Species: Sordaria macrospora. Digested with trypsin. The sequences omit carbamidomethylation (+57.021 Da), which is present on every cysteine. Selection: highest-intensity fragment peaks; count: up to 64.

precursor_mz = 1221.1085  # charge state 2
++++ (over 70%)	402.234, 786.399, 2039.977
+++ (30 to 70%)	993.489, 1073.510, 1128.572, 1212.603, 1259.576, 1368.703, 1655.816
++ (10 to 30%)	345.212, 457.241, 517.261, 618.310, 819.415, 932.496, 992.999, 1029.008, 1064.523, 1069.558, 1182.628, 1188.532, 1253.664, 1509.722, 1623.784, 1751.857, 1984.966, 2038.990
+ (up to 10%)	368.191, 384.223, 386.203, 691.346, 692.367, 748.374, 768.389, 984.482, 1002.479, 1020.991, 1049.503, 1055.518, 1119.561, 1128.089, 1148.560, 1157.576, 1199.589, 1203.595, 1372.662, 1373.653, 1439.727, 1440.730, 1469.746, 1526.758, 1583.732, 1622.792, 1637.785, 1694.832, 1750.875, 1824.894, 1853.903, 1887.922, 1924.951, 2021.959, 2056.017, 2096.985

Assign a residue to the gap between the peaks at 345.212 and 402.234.
It works out to 57.022, which fits glycine (G) (residue mass 57.021).

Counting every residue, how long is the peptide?
Its length is 25 residues.

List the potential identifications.
1. ADKAAPHGAIHLADASEPATDGPTK (confidence 99%)

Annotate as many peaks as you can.
y3 (345.212), b4-H2O (368.191), y4-H2O (384.223), b4 (386.203), y4 (402.234), b5 (457.241), y5 (517.261), y6 (618.310), b7 (691.346), b8 (748.374), y8-H2O (768.389), y8 (786.399), b9 (819.415), b10 (932.496), y20++ (992.999), y10 (1002.479), y11-H2O (1055.518), b11 (1069.558), y11 (1073.510), y23-NH3++ (1119.561), y23++ (1128.089), b12 (1182.628), y12 (1188.532), prec-NH3++ (1212.603), b13 (1253.664), y13 (1259.576), b14 (1368.703), y14 (1372.662), b15 (1439.727), b15 iso1 (1440.730), y15 (1509.722), b16 (1526.758), y16 (1622.792), b17-H2O (1637.785), b17 (1655.816), y18 (1750.875), y19 (1887.922), b20 (1924.951), y20 (1984.966), b21-H2O (2021.959), y21-NH3 (2038.990), b21 (2039.977), y21 (2056.017), b22 (2096.985)

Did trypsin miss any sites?
Missed after K3; count 1.

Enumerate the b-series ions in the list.
b4, b5, b7, b8, b9, b10, b11, b12, b13, b14, b15, b16, b17, b20, b21 and b22.

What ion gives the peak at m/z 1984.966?
mz=1984.966; ion=y20; description=the last 20 residues (PHGAIHLADASEPATDGPTK), charge 1+